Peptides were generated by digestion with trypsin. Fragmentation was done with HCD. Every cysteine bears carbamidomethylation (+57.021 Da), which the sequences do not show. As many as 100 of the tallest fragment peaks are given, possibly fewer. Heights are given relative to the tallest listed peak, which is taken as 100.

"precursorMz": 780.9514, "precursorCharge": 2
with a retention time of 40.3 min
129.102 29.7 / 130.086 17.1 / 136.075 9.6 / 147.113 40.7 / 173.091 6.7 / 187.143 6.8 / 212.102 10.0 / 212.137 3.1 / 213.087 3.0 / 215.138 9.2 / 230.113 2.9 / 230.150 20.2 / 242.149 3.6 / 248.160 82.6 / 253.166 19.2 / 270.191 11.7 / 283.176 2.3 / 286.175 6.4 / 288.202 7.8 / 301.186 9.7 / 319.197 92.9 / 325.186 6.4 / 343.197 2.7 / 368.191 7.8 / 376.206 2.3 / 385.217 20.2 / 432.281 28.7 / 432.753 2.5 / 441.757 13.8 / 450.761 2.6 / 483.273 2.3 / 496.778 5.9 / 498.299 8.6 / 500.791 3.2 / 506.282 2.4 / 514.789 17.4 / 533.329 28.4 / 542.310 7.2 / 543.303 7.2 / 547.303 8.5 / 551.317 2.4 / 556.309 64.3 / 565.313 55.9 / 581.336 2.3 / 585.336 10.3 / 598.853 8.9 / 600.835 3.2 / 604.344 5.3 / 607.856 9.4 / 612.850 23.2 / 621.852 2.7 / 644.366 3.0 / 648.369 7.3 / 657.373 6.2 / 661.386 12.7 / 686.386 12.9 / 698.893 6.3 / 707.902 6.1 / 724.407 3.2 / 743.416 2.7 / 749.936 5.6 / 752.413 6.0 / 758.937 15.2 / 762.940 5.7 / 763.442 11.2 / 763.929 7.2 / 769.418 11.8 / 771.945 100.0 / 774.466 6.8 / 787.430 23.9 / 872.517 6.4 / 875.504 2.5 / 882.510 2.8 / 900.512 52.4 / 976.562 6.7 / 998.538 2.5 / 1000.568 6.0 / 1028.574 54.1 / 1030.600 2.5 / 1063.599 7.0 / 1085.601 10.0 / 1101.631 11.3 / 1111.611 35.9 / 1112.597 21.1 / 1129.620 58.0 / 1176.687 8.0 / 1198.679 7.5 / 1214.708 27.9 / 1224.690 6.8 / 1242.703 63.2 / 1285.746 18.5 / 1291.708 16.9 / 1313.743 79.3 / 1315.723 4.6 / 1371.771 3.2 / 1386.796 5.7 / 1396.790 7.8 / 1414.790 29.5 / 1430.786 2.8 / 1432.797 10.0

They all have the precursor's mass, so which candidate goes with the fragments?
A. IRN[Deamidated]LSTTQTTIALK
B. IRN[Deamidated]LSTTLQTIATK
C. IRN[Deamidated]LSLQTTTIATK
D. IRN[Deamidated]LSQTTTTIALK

Option B.

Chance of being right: 99%
Annotation: 129.102 (y(1)-H2O) | 130.086 (y(1)-NH3) | 147.113 (y(1)) | 173.091 (internal-AT) | 187.143 (internal-TL-CO) | 212.102 (internal-QT-H2O) | 215.138 (internal-TL) | 230.113 (internal-QT) | 230.150 (y(2)-H2O) | 242.149 (internal-LQ) | 248.160 (y(2)) | 253.166 (b(2)-NH3) | 270.191 (b(2)) | 286.175 (internal-TIA) | 301.186 (y(3)-H2O) | 319.197 (y(3)) | 325.186 (internal-TLQ-H2O) | 343.197 (internal-TLQ) | 368.191 (b(3)-NH3) | 385.217 (b(3)) | 432.281 (y(4)) | 441.757 (b(8)-H2O++) | 450.761 (b(8)++) | 498.299 (b(4)) | 506.282 (b(9)-NH3++) | 514.789 (b(9)++) | 533.329 (y(5)) | 556.309 (b(10)-H2O++) | 565.313 (b(10)++) | 585.336 (b(5)) | 612.850 (b(11)-H2O++) | 621.852 (b(11)++) | 644.366 (y(6)-NH3) | 648.369 (b(12)-H2O++) | 657.373 (b(12)++) | 661.386 (y(6)) | 686.386 (b(6)) | 698.893 (b(13)-H2O++) | 707.902 (b(13)++) | 724.407 (y(13)++) | 769.418 (b(7)-H2O) | 771.945 (p-H2O++) | 774.466 (y(7)) | 787.430 (b(7)) | 872.517 (a(8)) | 882.510 (b(8)-H2O) | 900.512 (b(8)) | 976.562 (y(9)) | 1028.574 (b(9)) | 1063.599 (y(10)) | 1101.631 (a(10)) | 1111.611 (b(10)-H2O) | 1112.597 (b(10)-NH3) | 1129.620 (b(10)) | 1176.687 (y(11)) | 1214.708 (a(11)) | 1224.690 (b(11)-H2O) | 1242.703 (b(11)) | 1285.746 (a(12)) | 1291.708 (y(12)) | 1313.743 (b(12)) | 1386.796 (a(13)) | 1396.790 (b(13)-H2O) | 1414.790 (b(13)) | 1430.786 (y(13)-NH3)